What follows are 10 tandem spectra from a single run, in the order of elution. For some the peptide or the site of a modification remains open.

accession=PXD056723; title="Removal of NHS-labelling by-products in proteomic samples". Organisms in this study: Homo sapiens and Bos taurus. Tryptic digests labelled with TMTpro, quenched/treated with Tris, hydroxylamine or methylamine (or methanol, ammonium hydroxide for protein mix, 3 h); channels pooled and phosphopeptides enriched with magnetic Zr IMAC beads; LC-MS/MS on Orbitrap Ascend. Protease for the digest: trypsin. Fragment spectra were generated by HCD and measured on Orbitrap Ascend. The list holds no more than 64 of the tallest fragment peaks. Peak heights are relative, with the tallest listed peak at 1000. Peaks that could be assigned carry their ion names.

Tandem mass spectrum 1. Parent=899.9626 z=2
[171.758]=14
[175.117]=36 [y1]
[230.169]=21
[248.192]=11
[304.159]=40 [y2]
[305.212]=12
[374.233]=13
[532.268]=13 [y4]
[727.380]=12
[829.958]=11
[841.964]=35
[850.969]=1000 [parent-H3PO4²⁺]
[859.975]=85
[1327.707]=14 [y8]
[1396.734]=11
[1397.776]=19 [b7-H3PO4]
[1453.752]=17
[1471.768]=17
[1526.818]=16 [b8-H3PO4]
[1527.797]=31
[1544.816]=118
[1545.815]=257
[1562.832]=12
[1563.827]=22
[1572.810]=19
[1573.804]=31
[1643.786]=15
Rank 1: (tmtpro)-S(ph)FSK(tmtpro)EVEER - 95%
Calculated monoisotopic mass: 1797.9159 Da | Mass error: -2.9 ppm | Cleavages seen: 4 of 8

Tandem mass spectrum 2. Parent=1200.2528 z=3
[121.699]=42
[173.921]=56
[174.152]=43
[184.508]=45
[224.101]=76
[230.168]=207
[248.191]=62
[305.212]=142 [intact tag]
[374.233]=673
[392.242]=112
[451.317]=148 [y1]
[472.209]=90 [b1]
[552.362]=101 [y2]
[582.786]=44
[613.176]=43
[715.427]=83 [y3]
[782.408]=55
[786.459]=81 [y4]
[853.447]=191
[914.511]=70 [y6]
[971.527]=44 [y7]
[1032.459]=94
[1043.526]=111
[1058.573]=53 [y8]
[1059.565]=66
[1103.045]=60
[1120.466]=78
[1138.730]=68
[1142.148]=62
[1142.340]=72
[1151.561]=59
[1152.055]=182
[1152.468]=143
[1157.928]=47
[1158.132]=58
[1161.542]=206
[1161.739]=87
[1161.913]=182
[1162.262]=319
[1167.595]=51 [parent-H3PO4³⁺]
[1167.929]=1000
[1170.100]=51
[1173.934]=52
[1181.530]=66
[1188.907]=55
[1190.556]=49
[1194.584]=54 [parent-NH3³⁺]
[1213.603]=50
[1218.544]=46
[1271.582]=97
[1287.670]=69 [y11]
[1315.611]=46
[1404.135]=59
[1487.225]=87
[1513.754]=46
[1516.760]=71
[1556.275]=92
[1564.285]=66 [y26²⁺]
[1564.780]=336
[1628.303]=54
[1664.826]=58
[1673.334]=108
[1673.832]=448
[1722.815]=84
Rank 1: (tmtpro)-S(ph)PPSTGSTYGSSQK(tmtpro)EESAASGGAAYTK(tmtpro) - 80%; or (tmtpro)-SPPS(ph)TGSTYGSSQK(tmtpro)EESAASGGAAYTK(tmtpro) - 5%; or none of these - 15%
Protein's organism: Homo sapiens

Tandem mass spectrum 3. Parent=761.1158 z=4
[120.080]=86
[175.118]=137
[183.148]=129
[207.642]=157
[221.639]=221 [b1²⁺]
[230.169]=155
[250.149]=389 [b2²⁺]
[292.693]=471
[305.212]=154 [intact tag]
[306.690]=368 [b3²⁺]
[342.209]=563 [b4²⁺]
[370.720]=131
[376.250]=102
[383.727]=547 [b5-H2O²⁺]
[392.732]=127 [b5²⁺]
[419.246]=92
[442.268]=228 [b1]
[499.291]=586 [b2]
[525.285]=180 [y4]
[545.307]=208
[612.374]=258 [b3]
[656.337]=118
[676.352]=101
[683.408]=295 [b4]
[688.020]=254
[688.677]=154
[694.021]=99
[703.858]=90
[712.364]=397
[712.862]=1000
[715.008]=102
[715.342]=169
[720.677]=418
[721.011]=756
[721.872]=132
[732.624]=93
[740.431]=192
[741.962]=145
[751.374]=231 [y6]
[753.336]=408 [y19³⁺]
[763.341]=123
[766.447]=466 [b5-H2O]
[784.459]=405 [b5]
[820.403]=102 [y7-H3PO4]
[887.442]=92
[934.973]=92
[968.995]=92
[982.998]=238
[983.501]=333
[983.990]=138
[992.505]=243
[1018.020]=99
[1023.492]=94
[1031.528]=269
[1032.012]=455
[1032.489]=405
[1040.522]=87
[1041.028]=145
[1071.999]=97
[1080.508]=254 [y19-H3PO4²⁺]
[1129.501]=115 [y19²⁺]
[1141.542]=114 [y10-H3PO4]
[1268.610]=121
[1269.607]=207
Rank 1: (tmtpro)-HGLATPPLSSTLRS(ph)PSHS(ph)PEHRNV - 45%; or (tmtpro)-HGLATPPLS(ph)STLRSPSHS(ph)PEHRNV - 10%; or (tmtpro)-HGLATPPLSS(ph)TLRSPSHS(ph)PEHRNV - 10%; or none of these - 35%

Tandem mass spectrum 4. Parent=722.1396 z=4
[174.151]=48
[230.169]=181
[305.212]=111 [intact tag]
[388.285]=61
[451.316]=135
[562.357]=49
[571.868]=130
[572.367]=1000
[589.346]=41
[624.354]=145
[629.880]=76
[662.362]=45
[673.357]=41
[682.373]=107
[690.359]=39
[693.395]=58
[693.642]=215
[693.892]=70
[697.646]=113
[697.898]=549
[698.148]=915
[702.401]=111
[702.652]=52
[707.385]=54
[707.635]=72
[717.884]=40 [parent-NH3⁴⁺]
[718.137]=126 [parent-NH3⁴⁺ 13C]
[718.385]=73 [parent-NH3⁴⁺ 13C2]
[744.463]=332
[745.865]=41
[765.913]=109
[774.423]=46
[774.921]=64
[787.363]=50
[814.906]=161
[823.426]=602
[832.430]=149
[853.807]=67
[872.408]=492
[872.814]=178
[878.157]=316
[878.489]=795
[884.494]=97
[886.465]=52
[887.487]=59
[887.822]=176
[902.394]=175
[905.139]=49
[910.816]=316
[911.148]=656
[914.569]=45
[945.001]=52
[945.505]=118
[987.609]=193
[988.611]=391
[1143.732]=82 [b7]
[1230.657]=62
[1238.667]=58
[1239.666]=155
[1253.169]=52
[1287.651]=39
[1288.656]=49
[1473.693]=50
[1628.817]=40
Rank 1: (tmtpro)-VLVVWIEDQTSHNM(ox)PLSQSLIR - 60%; or none of these - 40%

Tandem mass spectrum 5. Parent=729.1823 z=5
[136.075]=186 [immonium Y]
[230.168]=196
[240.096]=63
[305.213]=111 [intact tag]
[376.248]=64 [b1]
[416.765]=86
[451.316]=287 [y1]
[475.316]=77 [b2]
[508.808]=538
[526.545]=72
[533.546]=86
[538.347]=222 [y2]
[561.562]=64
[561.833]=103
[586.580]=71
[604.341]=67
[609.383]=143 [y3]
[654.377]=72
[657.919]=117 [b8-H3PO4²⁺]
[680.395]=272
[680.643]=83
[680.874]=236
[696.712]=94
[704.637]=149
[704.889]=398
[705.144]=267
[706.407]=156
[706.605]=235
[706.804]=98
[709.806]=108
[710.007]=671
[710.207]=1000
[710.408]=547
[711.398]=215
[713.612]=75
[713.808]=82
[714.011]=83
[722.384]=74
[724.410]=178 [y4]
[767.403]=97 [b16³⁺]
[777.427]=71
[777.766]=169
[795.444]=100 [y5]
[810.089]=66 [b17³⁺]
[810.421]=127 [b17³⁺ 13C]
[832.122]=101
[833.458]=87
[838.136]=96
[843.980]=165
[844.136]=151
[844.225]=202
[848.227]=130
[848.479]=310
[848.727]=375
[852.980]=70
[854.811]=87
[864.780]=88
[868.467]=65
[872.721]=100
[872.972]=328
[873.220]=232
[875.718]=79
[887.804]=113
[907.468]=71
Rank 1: (tmtpro)-AVPALGK(tmtpro)S(ph)PPHHSGFQQYQQADASK(tmtpro) - 85%; or none of these - 15%
Calculated monoisotopic mass: 3640.8973 Da | Mass error: -6.1 ppm | Cleavages seen: 9 of 24

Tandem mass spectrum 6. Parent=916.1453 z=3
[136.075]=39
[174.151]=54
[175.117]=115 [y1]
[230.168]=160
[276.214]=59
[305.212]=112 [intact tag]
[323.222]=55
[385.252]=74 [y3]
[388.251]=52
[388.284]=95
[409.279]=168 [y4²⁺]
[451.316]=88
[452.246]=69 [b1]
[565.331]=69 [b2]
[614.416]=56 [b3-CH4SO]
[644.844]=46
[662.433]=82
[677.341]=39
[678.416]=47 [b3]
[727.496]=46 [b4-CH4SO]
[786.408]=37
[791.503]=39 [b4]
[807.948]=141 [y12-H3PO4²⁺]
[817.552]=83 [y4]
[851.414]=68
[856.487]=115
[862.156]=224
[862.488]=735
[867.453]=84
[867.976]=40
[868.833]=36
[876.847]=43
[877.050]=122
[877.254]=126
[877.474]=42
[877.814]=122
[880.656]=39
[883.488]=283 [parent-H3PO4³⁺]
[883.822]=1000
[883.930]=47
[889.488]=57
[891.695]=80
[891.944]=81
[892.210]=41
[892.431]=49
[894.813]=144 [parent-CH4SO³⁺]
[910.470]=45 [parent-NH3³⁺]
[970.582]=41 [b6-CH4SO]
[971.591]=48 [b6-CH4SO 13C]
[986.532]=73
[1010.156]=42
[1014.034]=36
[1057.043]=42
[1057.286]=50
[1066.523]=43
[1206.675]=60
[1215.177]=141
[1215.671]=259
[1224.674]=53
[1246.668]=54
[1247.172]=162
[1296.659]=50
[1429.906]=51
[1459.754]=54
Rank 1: (tmtpro)-M(ox)ILIQDGS(ph)QNTNVDK(tmtpro)PLR - 80%; or (tmtpro)-M(ox)ILIQDGSQNT(ph)NVDK(tmtpro)PLR - 10%

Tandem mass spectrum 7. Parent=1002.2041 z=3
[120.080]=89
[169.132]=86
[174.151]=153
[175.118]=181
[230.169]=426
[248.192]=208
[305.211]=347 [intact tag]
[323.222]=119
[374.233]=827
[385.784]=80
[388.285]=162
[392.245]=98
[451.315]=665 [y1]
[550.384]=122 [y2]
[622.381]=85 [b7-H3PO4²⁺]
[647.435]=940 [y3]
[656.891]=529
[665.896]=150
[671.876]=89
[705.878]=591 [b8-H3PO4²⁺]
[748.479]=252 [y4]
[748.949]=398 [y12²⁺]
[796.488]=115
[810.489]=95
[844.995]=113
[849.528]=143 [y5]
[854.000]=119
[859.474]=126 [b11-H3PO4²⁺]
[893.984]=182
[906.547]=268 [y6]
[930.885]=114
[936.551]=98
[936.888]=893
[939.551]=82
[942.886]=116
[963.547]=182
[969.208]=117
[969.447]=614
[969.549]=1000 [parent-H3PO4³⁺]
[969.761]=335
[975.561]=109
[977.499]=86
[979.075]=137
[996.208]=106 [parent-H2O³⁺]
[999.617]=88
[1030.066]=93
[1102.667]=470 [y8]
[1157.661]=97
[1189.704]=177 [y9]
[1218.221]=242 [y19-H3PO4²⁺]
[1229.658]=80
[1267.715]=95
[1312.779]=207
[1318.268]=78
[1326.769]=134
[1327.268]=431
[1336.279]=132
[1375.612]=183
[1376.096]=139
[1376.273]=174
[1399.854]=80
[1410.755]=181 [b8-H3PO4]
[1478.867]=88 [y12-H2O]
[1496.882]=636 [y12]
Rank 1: (tmtpro)-S(ph)PSGPVK(tmtpro)S(ph)PPLSPVGTTPVK(tmtpro) - 80%; or (tmtpro)-SPS(ph)GPVK(tmtpro)S(ph)PPLSPVGTTPVK(tmtpro) - 15%
Protein's organism: Homo sapiens

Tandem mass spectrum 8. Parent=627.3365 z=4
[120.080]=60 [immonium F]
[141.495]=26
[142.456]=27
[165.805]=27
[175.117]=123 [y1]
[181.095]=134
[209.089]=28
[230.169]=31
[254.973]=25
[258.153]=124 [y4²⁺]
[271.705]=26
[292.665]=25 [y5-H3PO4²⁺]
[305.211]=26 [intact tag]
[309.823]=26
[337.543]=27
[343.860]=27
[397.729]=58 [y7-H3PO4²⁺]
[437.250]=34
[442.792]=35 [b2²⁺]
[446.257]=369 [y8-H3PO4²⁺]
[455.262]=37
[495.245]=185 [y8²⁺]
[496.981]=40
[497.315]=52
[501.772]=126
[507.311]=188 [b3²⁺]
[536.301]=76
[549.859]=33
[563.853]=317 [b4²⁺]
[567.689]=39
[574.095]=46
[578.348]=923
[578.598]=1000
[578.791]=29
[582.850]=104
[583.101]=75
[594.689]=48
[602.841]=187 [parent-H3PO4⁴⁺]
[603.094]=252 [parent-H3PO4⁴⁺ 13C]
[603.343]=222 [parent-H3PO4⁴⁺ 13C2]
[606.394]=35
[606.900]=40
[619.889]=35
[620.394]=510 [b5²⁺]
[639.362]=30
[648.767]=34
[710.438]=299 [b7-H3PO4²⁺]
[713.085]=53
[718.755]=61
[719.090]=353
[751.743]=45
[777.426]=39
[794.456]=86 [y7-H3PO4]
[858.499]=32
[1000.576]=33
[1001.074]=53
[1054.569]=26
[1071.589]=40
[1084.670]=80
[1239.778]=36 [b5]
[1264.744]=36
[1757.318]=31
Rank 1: (tmtpro)-K(tmtpro)FELLPT(ph)PPLS(ph)PSRR - 95%
Calculated monoisotopic mass: 2505.3407 Da | Mass error: -9.5 ppm | Cleavages seen: 7 of 14

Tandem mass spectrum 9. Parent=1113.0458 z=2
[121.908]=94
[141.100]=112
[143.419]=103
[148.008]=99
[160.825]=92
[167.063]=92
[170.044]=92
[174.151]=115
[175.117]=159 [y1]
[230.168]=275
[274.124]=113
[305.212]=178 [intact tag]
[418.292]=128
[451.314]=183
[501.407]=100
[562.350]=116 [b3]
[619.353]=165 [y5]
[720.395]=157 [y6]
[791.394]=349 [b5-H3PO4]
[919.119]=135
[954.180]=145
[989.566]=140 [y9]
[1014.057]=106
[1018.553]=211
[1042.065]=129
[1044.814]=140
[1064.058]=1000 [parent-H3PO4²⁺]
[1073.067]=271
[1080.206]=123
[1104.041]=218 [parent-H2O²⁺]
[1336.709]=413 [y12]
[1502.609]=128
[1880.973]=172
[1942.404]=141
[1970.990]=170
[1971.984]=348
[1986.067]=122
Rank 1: (tmtpro)-SGLC(cam)S(ph)PSYVAVTPFSLR - 90%
Calculated monoisotopic mass: 2224.0924 Da | Mass error: -6.9 ppm | Cleavages seen: 6 of 16 | Protein's organism: Homo sapiens

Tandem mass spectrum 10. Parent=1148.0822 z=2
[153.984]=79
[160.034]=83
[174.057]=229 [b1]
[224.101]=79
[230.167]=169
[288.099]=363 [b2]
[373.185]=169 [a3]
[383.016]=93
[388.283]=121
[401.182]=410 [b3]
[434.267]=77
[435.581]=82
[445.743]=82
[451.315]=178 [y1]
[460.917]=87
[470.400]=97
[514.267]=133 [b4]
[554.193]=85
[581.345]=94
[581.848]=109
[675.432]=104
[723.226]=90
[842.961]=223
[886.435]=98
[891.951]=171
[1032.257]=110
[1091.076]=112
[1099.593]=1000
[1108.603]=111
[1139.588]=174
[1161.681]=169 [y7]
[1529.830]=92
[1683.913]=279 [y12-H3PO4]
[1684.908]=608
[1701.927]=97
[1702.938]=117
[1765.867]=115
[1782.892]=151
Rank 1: (ac)-MNLLPNIES(ph)PVTRQEK(tmtpro) - 90%
Calculated monoisotopic mass: 2294.1666 Da | Mass error: -7.3 ppm | Cleavages seen: 6 of 15 | Protein's organism: Homo sapiens